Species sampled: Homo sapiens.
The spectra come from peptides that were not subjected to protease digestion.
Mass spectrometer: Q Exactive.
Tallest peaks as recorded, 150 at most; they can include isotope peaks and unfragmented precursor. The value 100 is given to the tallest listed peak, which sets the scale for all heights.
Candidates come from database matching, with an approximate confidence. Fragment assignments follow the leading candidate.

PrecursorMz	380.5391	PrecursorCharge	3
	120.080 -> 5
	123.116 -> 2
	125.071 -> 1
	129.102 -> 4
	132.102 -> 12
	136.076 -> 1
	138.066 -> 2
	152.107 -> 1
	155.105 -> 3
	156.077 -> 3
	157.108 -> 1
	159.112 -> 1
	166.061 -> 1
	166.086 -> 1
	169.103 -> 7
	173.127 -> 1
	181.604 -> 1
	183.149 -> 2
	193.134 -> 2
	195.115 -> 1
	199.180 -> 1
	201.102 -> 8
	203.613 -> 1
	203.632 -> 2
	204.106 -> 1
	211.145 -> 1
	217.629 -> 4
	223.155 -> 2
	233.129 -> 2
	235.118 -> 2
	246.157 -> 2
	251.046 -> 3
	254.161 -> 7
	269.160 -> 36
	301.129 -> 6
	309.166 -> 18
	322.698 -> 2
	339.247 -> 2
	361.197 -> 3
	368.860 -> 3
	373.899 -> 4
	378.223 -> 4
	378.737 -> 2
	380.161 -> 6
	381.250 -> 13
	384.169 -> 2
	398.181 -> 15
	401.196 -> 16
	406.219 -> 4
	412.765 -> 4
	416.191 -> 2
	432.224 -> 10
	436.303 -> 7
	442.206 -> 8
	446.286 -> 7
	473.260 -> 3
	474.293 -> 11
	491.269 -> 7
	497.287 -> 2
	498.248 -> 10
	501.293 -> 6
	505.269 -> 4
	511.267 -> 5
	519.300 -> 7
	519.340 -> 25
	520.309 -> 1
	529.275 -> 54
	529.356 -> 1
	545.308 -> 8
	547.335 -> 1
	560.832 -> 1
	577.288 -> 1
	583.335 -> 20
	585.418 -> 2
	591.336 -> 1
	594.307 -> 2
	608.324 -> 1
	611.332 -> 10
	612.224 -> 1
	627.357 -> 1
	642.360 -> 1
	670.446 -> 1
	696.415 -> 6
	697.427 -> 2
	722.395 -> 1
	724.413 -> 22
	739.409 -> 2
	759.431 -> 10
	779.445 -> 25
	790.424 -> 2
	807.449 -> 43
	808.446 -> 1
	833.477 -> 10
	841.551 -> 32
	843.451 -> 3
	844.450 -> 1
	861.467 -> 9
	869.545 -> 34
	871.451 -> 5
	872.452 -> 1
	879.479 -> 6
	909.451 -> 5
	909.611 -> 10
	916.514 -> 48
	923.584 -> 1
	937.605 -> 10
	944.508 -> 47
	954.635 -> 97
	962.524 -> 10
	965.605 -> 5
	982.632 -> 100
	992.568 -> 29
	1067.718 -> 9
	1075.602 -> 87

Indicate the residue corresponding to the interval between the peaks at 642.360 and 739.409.
Gap 97.049: proline (P), residue mass 97.053.

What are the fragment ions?
132.102 y1; 269.160 y2; 432.224 y3; 529.275 y4; 642.360 y5; 739.409 y6; 992.568 y8; 401.196 b3; 201.102 b3++; 498.248 b4; 611.332 b5; 871.451 b7; 511.267 y4-H2O; 384.169 b3-NH3; 547.335 b5-CH4SO; 594.307 b5-NH3; 807.449 b7-CH4SO; 944.508 b8-CH4SO; 583.335 a5; 843.451 a7; 136.076 immonium Y; 808.446 b7-CH4SO iso1; 844.450 a7 iso1; 872.452 b7 iso1

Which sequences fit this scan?
M(ox)PRPLPYHL
Conf.: 99%

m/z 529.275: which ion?
The peak at m/z 529.275 comes from y4, that is, the last 4 residues (PYHL), charge 1+.

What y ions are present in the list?
y1, y2, y3, y4, y5, y6 and y8.

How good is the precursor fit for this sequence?
The error is -0.2 ppm relative to the theoretical m/z of 380.5392.